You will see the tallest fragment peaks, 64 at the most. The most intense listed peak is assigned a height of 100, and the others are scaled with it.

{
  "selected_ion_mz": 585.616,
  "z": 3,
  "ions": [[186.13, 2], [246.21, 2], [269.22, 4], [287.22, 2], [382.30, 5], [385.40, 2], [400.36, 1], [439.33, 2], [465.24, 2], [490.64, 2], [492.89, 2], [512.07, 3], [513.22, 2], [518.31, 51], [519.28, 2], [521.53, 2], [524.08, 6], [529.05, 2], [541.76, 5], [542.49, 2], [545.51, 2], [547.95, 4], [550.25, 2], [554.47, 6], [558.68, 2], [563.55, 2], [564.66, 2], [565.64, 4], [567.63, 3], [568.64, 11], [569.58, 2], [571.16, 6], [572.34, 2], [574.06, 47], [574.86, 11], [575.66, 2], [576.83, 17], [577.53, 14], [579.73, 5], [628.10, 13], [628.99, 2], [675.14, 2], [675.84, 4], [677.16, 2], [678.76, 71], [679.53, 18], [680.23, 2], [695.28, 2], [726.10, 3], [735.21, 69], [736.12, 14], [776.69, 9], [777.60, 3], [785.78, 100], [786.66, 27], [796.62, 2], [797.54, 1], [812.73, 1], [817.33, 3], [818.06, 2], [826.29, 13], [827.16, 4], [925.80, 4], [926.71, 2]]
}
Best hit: NATLTNDTESDAHPIR, probability 90%
PTMs: none
Matched intensity: 46%
Backbone bonds with an ion: 4 of 15
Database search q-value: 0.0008
Measured neutral mass: 1753.826 Da
Order taken from the database: N1-A2, N6-R16
Matched peaks: b(2) at 186.13, b(3)-H2O at 269.22, b(3) at 287.22, b(4)-H2O at 382.30, parent-H2O+++ at 579.73, y(11)++ at 628.10, y(12)++ at 678.76, y(13)++ at 735.21, y(14)-H2O++ or y(14)-NH3++ at 776.69, y(14)++ at 785.78

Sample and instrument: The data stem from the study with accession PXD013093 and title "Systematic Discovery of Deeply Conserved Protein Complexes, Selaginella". Organism: Selaginella moellendorffii. Recorded for this sample: run type: fraction series; material: green tissue; extract: native protein extract, size exclusion chromatography; fraction: SEC fraction 04. The proteins underwent trypsin digestion. What were the spectra measured on? Orbitrap Fusion Lumos. MS2 resolution: low (0.5 m/z tolerance).